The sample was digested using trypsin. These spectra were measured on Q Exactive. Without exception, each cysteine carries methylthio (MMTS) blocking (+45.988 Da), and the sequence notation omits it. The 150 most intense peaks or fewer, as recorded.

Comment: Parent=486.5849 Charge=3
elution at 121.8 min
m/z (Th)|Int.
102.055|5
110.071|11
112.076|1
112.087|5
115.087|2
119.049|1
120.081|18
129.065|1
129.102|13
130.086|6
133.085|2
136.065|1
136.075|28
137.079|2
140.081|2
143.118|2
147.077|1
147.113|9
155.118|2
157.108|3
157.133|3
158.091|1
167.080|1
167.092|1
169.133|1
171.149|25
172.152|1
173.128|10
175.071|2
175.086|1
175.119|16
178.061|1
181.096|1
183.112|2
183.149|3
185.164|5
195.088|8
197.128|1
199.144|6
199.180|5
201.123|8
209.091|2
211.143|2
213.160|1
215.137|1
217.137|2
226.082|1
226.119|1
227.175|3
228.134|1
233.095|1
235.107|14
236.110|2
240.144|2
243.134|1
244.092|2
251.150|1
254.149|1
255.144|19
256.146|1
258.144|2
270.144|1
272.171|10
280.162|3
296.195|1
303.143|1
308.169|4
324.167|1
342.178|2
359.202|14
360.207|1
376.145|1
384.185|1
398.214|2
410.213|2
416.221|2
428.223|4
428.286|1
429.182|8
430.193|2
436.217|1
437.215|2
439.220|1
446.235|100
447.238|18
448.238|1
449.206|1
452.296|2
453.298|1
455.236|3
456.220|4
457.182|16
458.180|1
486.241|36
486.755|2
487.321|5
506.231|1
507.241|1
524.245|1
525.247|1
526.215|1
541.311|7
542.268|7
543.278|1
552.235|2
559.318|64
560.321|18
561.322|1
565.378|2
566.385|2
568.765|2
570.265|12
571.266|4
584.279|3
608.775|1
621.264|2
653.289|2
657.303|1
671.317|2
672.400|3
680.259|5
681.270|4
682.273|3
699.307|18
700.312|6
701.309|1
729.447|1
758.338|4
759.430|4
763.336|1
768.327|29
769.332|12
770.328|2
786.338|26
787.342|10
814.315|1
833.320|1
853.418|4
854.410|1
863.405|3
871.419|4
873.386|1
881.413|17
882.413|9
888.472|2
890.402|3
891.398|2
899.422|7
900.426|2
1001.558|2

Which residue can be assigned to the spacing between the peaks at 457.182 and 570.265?
The gap is 113.083, which matches leucine or isoleucine (L/I), residue mass 113.084.

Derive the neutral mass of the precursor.
Multiplying (m/z − 1.00728) by 3 gives a neutral mass of 1456.733 Da.

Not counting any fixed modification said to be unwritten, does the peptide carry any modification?
No, none to report.

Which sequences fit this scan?
DFGHLESILSSPR
Confidence: 0.99

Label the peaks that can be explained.
| m/z | ion |
|---|---|
| 175.119 | y1 |
| 272.171 | y2 |
| 359.202 | y3 |
| 446.235 | y4 |
| 559.318 | y5 |
| 280.162 | y5^2+ |
| 672.400 | y6 |
| 759.430 | y7 |
| 888.472 | y8 |
| 1001.558 | y9 |
| 448.238 | y12^3+ |
| 457.182 | b4 |
| 570.265 | b5 |
| 699.307 | b6 |
| 786.338 | b7 |
| 899.422 | b8 |
| 157.108 | y1-H2O |
| 158.091 | y1-NH3 |
| 255.144 | y2-NH3 |
| 342.178 | y3-NH3 |
| 428.223 | y4-H2O |
| 541.311 | y5-H2O |
| 768.327 | b7-H2O |
| 881.413 | b8-H2O |
| 235.107 | a2 |
| 542.268 | a5 |
| 147.077 | internal-SS-CO |
| 167.092 | internal-GH-CO |
| 173.128 | internal-SI-CO |
| 175.071 | internal-SS |
| 183.112 | internal-SI-H2O |
| 195.088 | internal-GH |
| 199.180 | internal-IL-CO |
| 201.123 | internal-SI |
| 215.137 | internal-LE-CO |
| 227.175 | internal-IL |
| 243.134 | internal-LE |
| 251.150 | internal-HL |
| 308.169 | internal-GHL |
| 437.215 | internal-GHLE |
| 455.236 | internal-FGHL |
| 102.055 | immonium E |
| 110.071 | immonium H |
| 112.087 | immonium R-NH3 |
| 120.081 | immonium F |
| 236.110 | a2 M+1 |
| 256.146 | y2-NH3 M+1 |
| 360.207 | y3 M+1 |
| 447.238 | y4 M+1 |
| 560.321 | y5 M+1 |
| 561.322 | y5 M+2 |
| 571.266 | b5 M+1 |
| 700.312 | b6 M+1 |
| 701.309 | b6 M+2 |
| 769.332 | b7-H2O M+1 |
| 770.328 | b7-H2O M+2 |
| 787.342 | b7 M+1 |
| 882.413 | b8-H2O M+1 |
| 900.426 | b8 M+1 |